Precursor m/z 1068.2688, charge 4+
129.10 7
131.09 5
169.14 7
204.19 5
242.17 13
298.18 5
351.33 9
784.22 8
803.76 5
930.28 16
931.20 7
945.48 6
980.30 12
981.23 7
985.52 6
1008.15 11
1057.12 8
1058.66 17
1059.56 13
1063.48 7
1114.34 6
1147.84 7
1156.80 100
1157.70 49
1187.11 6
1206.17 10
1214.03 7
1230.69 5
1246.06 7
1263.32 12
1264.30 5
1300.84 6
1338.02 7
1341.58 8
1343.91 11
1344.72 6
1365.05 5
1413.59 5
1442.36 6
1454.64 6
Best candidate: LQEDSDLELAKEAFGVNVPVTGIDAMNPSTREDFTEFGK - high, 90%
PTMs: none
Calculated mass: 4269.0423 Da
Matched intensity: 59%
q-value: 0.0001
Neutral mass: 4269.046 Da
What each peak is: 129.10 y1-H2O; 204.19 y2; 242.17 b2; 351.33 y3; 784.22 b7-NH3; 930.28 b8; 931.20 b8 13C; 980.30 b18^2; 1008.15 y18^2; 1058.66 y19^2; 1156.80 y21^2; 1206.17 y22^2; 1230.69 b34^3; 1263.32 y23^2; 1300.84 y36^3; 1341.58 y25^2; 1343.91 y37^3; 1413.59 y12

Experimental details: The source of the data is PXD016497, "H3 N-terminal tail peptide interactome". Sampled organism(s): Xenopus laevis. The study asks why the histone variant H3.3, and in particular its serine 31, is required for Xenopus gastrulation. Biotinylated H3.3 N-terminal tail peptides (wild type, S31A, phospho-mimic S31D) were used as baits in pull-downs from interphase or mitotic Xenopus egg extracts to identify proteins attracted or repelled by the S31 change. The proteins underwent trypsin digestion. Instrument: Orbitrap Fusion, HCD. Fragments were measured at unit resolution, so match them within 0.5 m/z.